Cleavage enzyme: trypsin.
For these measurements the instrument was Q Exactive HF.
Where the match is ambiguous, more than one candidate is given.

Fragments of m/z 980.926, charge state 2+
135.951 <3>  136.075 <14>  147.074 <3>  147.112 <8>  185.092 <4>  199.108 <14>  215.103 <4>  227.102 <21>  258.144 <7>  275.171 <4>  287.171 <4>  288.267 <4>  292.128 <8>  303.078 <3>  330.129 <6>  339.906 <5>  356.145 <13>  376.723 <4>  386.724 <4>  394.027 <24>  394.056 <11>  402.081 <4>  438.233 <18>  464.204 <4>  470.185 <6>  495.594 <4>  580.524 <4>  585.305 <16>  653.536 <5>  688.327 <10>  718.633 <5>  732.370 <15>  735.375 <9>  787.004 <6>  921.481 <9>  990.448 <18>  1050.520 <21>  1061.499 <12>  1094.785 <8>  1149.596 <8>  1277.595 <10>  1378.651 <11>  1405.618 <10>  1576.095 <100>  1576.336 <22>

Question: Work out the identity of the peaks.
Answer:
147.112: y1 +K
275.171: y2 +Q
438.233: y3 +Y
585.305: y4 +F
732.370: y5 +F
990.448: y7 +EE
1061.499: y8 +A
1405.618: y11 +ENT
215.103: b2 +VD
330.129: b3 +D
258.144: y2-NH3
356.145: internal PEE
470.185: internal PEEN
136.075: imm. Y

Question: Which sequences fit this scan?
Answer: VDDPEENTAEEFFYQK
Posterior probability: 0.99
Runners-up: none

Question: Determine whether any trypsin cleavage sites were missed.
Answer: No missed cleavages.

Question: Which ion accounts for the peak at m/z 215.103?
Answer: Assignment for m/z 215.103: b2, i.e. the first 2 residues (VD), charge 1+.